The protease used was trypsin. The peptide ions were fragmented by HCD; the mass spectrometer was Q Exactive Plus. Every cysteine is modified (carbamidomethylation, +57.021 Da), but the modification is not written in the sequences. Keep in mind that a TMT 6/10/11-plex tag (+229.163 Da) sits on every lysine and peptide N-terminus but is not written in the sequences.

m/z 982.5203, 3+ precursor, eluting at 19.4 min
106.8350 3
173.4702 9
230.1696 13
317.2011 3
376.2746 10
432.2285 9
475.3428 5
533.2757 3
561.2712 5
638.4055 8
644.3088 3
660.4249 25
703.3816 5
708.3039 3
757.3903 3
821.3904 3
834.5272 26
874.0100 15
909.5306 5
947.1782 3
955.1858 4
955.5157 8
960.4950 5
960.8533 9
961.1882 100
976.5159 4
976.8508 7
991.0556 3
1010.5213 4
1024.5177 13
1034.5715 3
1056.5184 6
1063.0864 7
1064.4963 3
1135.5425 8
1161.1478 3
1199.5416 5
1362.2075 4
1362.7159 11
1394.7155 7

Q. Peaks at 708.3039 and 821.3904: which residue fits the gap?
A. Peak-to-peak difference 113.0865; matches leucine or isoleucine (L/I), residue mass 113.0841.

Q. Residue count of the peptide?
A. 20 residues in total.

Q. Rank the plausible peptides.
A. SDEM(ox)IGSYAPNTDKQPVYVK (confident)

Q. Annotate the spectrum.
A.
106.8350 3 unassigned
173.4702 9 unassigned
230.1696 13 whole tag
317.2011 3 b1+
376.2746 10 y1+
432.2285 9 b2+
475.3428 5 y2+
533.2757 3 a3+
561.2712 5 b3+
638.4055 8 y3+
644.3088 3 b4-CH4SO+
660.4249 25 y7++
703.3816 5 unassigned
708.3039 3 b4+
757.3903 3 b5-CH4SO+
821.3904 3 b5+
834.5272 26 y5+
874.0100 15 y11++
909.5306 5 y12++
947.1782 3 unassigned
955.1858 4 unassigned
955.5157 8 unassigned
960.4950 5 unassigned
960.8533 9 unassigned
961.1882 100 prec-CH4SO+++
976.5159 4 prec-H2O+++
976.8508 7 prec-NH3+++
991.0556 3 y13++
1010.5213 4 unassigned
1024.5177 13 unassigned
1034.5715 3 y14++
1056.5184 6 b15++
1063.0864 7 y15++
1064.4963 3 unassigned
1135.5425 8 b9-CH4SO+
1161.1478 3 unassigned
1199.5416 5 b9+
1362.2075 4 unassigned
1362.7159 11 unassigned
1394.7155 7 unassigned

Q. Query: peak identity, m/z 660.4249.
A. m/z 660.4249 is due to y7++, that is, the last 7 residues (KQPVYVK), charge 2+.

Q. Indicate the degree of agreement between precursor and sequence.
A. The theoretical value, m/z 982.5226, yields a relative error of -2.4 ppm.

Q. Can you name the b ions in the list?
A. b1, b2, b3, b4, b5, b9 and b15.

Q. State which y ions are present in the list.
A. y1, y2, y3, y5, y7, y11, y12, y13, y14 and y15.